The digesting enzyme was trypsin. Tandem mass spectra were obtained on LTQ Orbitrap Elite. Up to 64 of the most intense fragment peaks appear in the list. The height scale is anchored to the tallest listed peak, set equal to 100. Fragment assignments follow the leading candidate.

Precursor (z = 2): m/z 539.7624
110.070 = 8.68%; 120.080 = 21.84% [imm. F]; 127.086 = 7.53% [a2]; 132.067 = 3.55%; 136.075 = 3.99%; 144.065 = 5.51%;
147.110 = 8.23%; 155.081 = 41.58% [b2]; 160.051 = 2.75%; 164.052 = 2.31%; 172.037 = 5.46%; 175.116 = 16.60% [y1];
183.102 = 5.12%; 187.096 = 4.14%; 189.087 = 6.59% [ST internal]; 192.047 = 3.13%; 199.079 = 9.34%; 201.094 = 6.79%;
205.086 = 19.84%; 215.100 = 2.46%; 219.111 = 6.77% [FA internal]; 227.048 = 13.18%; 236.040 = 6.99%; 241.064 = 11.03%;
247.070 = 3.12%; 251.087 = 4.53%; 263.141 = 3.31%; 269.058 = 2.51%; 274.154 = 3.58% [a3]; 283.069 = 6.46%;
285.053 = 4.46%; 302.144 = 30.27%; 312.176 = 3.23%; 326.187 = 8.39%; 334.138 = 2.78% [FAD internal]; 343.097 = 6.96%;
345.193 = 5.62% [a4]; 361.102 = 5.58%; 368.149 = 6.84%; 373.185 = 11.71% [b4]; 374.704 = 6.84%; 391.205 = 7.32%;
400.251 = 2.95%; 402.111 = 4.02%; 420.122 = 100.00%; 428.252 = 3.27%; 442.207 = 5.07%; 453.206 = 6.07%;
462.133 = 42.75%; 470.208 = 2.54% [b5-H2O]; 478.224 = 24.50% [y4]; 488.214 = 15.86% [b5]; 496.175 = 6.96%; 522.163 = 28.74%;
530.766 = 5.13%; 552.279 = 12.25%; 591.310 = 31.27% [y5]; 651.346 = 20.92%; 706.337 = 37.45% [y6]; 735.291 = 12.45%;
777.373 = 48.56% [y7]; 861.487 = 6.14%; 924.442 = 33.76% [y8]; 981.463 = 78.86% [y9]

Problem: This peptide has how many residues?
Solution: 10 amino acid residues.

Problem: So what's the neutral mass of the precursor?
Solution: The calculation (m/z − 1.00728) × 2 returns 1077.510 Da.

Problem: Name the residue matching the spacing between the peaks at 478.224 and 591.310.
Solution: The difference is 113.086, which corresponds to leucine or isoleucine (L/I), residue mass 113.084.

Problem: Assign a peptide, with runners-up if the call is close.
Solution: PGFADISTDR (prob. 99%)

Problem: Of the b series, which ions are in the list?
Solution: b2, b4 and b5.

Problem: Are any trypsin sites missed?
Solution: Missed cleavages: none.

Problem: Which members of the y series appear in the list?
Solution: y1, y4, y5, y6, y7, y8 and y9.

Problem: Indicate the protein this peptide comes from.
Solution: EGF-like domain-containing protein (A0A183FQQ7), residues 62 to 71; number of other genes with the same peptide: 1.